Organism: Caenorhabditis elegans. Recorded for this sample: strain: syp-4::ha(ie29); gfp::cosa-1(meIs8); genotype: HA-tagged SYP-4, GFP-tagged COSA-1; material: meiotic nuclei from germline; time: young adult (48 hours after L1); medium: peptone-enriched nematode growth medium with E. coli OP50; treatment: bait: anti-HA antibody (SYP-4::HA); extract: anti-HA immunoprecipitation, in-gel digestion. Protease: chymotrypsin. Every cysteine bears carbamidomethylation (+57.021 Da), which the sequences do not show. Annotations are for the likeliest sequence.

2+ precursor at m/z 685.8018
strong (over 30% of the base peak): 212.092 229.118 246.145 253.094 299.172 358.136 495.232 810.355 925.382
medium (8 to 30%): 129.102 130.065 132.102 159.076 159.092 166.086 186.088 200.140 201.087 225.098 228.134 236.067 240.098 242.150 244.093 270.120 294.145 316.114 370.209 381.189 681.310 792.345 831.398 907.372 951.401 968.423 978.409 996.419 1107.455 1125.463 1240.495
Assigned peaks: 253.094: b(2), 810.355: b(6), 229.118: y(2)-NH3, 925.382: b(7), 246.145: y(2), 495.232: b(4), 996.419: b(8), 1125.463: b(9), 316.114: int(EDA), 225.098: a(2), 159.092: immonium W, 201.087: int(AE), 681.310: b(5), 244.093: int(EN), 381.189: b(3), 978.409: b(8)-H2O, 228.134: y(2)-H2O, 132.102: y(1), 968.423: a(8), 907.372: b(7)-H2O, 792.345: b(6)-H2O, 1107.455: b(9)-H2O
Peptide matches:
- DHKNWEDAENL (confidence 99%)
Formula: C58H83N17O22; Monoisotopic mass: 1369.5899 Da; Precursor mass error: -0.6 ppm; Intensity explained: 61%; Backbone bonds with an ion: 9 of 10; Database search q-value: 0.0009; Taxon: Caenorhabditis elegans; Observed mass: 1369.589 Da; Order taken from the database: D1-H2